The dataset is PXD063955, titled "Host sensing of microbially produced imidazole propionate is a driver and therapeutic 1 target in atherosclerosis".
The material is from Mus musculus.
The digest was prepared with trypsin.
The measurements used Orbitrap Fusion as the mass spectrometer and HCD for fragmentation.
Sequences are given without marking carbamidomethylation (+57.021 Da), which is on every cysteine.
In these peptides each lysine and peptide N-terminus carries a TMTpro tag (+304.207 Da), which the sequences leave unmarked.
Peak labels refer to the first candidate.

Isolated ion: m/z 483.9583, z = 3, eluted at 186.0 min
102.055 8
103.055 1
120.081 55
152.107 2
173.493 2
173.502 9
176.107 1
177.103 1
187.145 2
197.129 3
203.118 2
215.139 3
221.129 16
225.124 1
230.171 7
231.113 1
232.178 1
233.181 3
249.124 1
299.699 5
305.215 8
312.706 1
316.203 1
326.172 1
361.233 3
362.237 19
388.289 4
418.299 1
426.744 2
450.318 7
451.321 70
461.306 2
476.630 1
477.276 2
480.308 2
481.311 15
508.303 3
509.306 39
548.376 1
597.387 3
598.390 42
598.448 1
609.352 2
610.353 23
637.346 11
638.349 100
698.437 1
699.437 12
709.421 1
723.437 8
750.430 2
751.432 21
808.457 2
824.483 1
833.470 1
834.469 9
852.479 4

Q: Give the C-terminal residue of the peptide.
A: K, lysine.

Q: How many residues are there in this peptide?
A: Residues: 7.

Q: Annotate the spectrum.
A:
* 451.321 = y_1
* 598.390 = y_2
* 299.699 = y_2^2
* 699.437 = y_3
* 362.237 = b_1
* 509.306 = b_2
* 638.349 = b_3
* 751.432 = b_4
* 852.479 = b_5
* 834.469 = b_5-H2O
* 481.311 = a_2
* 610.353 = a_3
* 723.437 = a_4
* 824.483 = a_5
* 187.145 = int. LT-CO
* 197.129 = int. LT-H2O
* 215.139 = int. LT
* 221.129 = int. TF-CO
* 231.113 = int. TF-H2O
* 249.124 = int. TF
* 102.055 = E immonium
* 120.081 = F immonium
* 305.215 = intact tag

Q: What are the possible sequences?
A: GFELTFK (prob. 0.99)

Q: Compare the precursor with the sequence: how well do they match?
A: The deviation from the calculated m/z of 483.9581 is +0.4 ppm.

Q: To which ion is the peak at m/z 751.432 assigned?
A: Assignment for m/z 751.432: b_4, i.e. the first 4 residues (GFEL), charge 1+.

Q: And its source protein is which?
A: Dolichyl-diphosphooligosaccharide--protein glycosyltransferase 48 kDa subunit (Ddost, O54734), residues 56 to 62.

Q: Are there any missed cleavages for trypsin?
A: There are none.